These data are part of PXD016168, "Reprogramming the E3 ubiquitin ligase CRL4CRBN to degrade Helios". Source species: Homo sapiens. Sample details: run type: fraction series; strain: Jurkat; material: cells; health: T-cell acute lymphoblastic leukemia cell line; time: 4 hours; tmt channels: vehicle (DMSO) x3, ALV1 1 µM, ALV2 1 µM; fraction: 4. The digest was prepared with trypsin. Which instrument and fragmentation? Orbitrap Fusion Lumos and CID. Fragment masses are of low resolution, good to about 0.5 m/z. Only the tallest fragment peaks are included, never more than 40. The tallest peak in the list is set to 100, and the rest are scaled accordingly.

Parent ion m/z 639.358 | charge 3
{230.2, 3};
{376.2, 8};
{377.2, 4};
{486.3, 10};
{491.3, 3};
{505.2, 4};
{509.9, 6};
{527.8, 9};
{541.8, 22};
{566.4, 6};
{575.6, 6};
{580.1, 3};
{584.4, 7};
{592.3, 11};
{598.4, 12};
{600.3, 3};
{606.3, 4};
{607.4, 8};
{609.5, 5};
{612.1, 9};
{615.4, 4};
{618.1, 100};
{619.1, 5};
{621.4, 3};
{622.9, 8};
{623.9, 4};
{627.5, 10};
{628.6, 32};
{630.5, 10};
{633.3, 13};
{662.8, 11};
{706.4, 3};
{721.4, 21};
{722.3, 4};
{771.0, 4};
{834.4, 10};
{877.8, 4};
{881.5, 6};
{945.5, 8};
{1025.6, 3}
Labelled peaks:
mz,ion
376.2,y1 +K(tmt)
505.2,y2 +E
592.3,y3 +S
721.4,y4 +E
834.4,y5 +L
486.3,y6^2+ +H
584.4,b4
945.5,b7 +M(ox)VD
541.8,b8^2+ +H
598.4,b9^2+ +L
662.8,b10^2+ +E
706.4,b11^2+ +S
771.0,b12^2+ +E
566.4,b4-18
633.3,precursor-18^3+
722.3,y4 isotope
Candidate peptides:
1. (tmt)-ALAVM(ox)VDHLESEK(tmt) - 99%
Mods: a TMT 6/10/11-plex tag on the N-terminus, oxidation on M5 and a TMT 6/10/11-plex tag on K13
Explained intensity: 38%
Backbone bonds with an ion: 7 of 12
Protein: Cytoskeleton-associated protein 5 (CKAP5, Q14008)
Location: 1223-1235
Taxon: Homo sapiens
Residues whose order the peaks leave open: A1-V4, M5-D7